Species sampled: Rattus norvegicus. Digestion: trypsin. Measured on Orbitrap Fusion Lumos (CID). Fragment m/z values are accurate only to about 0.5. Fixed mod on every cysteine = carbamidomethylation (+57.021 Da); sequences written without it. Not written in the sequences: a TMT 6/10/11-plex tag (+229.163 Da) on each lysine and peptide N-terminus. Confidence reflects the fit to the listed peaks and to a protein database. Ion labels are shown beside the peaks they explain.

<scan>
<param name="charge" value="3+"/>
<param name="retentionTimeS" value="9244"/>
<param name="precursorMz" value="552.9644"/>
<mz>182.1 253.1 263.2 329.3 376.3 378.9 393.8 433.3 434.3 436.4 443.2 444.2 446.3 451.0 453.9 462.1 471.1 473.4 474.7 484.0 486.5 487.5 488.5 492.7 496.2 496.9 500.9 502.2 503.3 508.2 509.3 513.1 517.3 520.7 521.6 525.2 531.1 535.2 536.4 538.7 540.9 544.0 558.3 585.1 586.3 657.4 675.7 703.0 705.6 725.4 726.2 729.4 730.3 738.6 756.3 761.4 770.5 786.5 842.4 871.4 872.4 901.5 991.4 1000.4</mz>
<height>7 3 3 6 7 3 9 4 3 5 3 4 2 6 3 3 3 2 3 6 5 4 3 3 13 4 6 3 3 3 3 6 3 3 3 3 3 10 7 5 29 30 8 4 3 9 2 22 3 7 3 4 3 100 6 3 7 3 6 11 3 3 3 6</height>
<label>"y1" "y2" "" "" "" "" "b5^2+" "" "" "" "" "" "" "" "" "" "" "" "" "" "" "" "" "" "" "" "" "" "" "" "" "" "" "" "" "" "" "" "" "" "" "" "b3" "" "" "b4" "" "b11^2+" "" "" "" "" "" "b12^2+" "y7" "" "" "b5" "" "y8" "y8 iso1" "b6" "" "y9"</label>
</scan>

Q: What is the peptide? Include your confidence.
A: {"ISQVEDPHVGLAY": "very strong"}

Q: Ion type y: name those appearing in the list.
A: y1, y2, y7, y8 and y9.

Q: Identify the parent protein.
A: Collagen alpha-1(XVIII) chain (Col18a1, A0A8I6GLR1), residues 513 to 525.

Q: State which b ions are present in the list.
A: b3, b4, b5, b6, b11 and b12.